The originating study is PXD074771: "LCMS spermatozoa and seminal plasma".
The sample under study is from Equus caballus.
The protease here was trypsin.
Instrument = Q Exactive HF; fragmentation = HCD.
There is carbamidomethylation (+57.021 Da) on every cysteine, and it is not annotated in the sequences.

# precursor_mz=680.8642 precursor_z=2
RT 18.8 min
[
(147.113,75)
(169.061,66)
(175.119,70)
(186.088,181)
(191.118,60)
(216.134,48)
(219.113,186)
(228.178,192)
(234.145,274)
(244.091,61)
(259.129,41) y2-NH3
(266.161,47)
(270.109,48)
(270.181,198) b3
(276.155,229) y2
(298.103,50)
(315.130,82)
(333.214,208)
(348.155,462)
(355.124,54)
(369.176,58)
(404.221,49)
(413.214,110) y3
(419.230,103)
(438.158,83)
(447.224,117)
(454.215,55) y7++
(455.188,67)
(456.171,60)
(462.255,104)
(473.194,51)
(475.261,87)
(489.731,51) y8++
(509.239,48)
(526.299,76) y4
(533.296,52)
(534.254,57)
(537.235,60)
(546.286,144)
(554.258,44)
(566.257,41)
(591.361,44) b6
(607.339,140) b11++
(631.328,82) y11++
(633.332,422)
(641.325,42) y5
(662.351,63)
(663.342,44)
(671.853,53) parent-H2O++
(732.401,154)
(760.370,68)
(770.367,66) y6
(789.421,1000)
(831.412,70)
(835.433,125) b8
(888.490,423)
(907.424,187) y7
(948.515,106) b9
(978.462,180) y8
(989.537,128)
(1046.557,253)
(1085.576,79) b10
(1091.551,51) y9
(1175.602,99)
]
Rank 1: VGLLAHEDIHKE
Assignment confidence: very strong
Chemical formula: C60H97N17O19; Error: -0.6 ppm; Bond coverage: 10 of 11; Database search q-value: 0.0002; Neutral mass: 1359.714 Da; Residues whose order the peaks leave open: G2-L3
Apparently also in the isolation window: ANEGTVGVSAATQR, 2+, precursor 680.84. Ions: y1 175.119, b2 186.088, b3 315.130, y4 475.261, y6 633.332, y7 732.401, y8 789.421, y9 888.490, y10 989.537, y11 1046.557, y12 1175.602